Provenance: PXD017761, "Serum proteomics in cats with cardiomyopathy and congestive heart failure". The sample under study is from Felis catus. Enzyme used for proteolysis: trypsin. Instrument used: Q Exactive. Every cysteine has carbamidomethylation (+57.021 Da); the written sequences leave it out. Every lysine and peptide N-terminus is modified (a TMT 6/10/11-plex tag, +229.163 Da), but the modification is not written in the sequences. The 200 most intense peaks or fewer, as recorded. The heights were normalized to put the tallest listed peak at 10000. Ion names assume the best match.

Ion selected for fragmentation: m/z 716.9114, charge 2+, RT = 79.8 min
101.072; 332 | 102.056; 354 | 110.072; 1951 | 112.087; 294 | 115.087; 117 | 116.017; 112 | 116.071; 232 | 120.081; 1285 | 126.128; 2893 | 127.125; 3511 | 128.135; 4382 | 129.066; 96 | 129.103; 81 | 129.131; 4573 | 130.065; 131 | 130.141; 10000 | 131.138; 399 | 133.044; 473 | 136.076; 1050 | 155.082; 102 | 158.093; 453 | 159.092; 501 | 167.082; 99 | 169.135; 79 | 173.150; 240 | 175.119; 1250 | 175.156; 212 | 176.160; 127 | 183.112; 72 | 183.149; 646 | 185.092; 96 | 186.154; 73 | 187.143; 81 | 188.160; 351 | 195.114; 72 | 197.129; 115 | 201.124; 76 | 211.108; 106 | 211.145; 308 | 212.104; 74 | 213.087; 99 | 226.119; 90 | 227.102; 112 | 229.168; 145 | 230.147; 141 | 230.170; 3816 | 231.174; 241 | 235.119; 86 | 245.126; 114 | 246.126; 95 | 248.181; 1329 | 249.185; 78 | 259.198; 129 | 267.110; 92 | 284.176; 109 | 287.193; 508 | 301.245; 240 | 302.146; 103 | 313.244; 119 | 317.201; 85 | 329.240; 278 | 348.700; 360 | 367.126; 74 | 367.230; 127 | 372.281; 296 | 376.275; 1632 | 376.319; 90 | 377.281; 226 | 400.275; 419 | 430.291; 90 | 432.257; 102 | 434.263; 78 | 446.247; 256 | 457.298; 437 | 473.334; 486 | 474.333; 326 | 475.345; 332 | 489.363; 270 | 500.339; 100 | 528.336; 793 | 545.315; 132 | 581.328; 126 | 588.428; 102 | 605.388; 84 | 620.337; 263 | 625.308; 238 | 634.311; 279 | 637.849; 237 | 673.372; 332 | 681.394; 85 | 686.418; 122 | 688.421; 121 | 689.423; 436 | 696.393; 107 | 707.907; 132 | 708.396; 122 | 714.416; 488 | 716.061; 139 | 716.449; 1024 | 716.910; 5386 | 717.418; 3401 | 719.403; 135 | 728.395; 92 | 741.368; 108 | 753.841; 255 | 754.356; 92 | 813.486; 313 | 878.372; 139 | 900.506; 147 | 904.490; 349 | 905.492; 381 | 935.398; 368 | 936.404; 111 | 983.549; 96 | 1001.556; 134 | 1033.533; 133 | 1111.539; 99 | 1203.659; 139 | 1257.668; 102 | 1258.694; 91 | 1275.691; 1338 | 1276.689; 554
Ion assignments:
mz,ion
175.119,y1
432.257,y4
620.337,y6
719.403,y7
905.492,y8
1033.533,y9
287.193,b1
400.275,b2
528.336,b3
714.416,b4
813.486,b5
900.506,b6
1001.556,b7
1258.694,b10
158.093,y1-NH3
302.146,y3-NH3
696.393,b4-H2O
983.549,b7-H2O
259.198,a1
372.281,a2
500.339,a3
686.418,a4
707.907,parent-H2O²⁺
708.396,parent-NH3²⁺
716.910,parent²⁺
101.072,Imm-Q
112.087,Imm-R-NH3
159.092,Imm-W
230.170,tag ion
126.128,tag reporter
127.125,tag reporter
128.135,tag reporter
129.131,tag reporter
130.141,tag reporter
131.138,tag reporter
231.174,tag ion+i
Possible identities: {"GLQWVSTISGR": "almost certain"}
PTMs: only the fixed ones
Formula: C61[13C]4H106N17[15N]O18
Calculated mass: 1431.8037 Da
Share of listed intensity explained: 61%
Bond coverage: 8 of 10
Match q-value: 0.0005
From protein: IgH variable region (A0A291NGV1)
Position in protein: 63-73